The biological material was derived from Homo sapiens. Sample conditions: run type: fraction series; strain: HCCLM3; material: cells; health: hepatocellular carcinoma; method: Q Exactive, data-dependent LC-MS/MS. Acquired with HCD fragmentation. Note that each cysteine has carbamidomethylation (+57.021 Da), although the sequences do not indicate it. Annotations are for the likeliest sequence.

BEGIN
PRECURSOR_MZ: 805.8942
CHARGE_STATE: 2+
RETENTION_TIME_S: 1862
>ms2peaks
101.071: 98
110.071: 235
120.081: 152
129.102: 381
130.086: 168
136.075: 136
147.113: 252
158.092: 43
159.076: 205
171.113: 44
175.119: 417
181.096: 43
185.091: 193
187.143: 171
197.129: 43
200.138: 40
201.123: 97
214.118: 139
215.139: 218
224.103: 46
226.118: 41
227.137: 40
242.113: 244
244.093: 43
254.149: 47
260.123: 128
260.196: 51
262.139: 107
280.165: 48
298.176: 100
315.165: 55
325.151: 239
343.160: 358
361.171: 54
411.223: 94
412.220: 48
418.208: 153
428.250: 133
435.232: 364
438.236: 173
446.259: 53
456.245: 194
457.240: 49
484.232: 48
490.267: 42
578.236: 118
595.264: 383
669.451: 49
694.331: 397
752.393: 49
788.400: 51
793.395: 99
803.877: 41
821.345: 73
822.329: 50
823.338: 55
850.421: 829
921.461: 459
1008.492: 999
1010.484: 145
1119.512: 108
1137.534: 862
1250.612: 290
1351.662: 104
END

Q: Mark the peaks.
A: y1 +R 175.119; y3 +PY 435.232; y4 +C 595.264; y5 +V 694.331; y6 +V 793.395; y7 +G 850.421; y8 +A 921.461; y9 +S 1008.492; y10 +E 1137.534; y11 +L 1250.612; y12 +T 1351.662; b2 +TG 159.076; b3 +T 260.123; b4 +T 361.171; y1-17 158.092; y3-17 418.208; y4-17 578.236; y10-18 1119.512; b3-18 242.113; b4-18 343.160; b5-18 456.245; int TL-28 187.143; int TL-18 197.129; int TL 215.139; int SAGV 315.165; imm(Y) 136.075

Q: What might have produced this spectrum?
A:
- TGTTLESAGVVCPYR | 99%

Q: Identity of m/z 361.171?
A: At m/z 361.171: b4, corresponding to the first 4 residues (TGTT), charge 1+.